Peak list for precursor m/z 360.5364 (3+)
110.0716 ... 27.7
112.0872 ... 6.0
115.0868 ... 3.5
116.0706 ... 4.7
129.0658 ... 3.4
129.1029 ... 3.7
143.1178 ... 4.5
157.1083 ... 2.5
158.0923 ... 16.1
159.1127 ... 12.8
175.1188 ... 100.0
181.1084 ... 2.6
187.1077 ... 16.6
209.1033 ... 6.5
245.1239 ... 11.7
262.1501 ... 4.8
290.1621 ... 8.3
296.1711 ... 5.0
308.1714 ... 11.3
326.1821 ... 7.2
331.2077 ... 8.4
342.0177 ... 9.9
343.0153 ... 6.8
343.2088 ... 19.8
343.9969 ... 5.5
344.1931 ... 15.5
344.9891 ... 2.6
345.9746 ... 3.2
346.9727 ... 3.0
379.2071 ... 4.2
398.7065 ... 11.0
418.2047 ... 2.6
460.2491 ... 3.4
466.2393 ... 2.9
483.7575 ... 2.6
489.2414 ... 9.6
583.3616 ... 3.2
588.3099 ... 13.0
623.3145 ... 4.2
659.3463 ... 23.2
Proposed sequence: IGLHAVAQDR, confident, 99%
Elemental formula: C46H78N16O14 | Theoretical neutral mass: 1078.5883 Da | Mass error: -0.9 ppm | Matched intensity: 62% | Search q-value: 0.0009 | Neutral mass: 1078.587 Da | Stretches of unproven order: G2-L3, Q8-D9
Annotation: 110.0716 -> imm H, 112.0872 -> imm R-NH3, 143.1178 -> a2, 157.1083 -> y1-H2O, 158.0923 -> y1-NH3, 175.1188 -> y1, 181.1084 -> internal HA-CO, 209.1033 -> internal HA, 245.1239 -> y4^2, 308.1714 -> internal GLH, 379.2071 -> internal GLHA, 398.7065 -> y7^2, 418.2047 -> y3, 483.7575 -> y9^2, 489.2414 -> y4, 588.3099 -> y5, 659.3463 -> y6

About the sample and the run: Proteins were subjected to digestion with trypsin. These are HCD spectra acquired on Q Exactive HF.